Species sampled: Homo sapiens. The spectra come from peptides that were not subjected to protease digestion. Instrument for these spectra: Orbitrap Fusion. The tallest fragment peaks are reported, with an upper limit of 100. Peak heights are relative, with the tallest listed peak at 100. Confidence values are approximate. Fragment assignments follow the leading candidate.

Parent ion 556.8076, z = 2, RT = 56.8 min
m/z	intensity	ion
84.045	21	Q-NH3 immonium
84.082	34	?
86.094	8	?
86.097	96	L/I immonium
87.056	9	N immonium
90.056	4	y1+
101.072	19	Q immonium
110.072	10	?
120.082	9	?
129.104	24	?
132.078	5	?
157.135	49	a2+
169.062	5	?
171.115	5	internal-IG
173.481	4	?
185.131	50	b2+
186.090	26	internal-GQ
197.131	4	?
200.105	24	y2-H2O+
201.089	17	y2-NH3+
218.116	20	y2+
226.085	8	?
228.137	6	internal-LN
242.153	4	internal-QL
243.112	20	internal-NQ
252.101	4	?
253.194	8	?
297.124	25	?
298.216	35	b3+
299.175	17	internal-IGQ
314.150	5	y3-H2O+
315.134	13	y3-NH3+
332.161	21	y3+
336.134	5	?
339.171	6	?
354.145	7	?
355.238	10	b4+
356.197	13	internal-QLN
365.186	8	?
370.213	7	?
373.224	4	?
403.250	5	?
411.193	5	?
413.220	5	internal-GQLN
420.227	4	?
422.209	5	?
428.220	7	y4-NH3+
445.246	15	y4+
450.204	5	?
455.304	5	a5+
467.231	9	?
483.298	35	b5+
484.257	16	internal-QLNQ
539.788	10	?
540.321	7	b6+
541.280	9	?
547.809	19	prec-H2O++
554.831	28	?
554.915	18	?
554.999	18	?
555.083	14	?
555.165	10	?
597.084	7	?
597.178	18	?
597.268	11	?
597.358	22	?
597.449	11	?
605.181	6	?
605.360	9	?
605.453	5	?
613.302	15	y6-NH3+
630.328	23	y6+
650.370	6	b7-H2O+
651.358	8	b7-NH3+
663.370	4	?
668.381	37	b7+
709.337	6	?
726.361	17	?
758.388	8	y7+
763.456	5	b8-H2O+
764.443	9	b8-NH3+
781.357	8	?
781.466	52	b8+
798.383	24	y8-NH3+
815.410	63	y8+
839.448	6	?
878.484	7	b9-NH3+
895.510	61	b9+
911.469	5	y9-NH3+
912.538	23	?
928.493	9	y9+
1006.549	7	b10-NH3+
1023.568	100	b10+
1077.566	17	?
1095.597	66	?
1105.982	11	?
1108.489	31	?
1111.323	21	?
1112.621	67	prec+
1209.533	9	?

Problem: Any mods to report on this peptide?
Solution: No reportable modification.

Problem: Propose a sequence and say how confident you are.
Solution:
- ALIGQGQLNQA (prob. 99%)

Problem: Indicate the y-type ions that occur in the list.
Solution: y1, y2, y3, y4, y6, y7, y8 and y9.

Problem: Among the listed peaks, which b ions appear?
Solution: b2, b3, b4, b5, b6, b7, b8, b9 and b10.

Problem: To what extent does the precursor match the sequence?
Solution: Theoretical m/z = 556.8066, thus error = +1.9 ppm.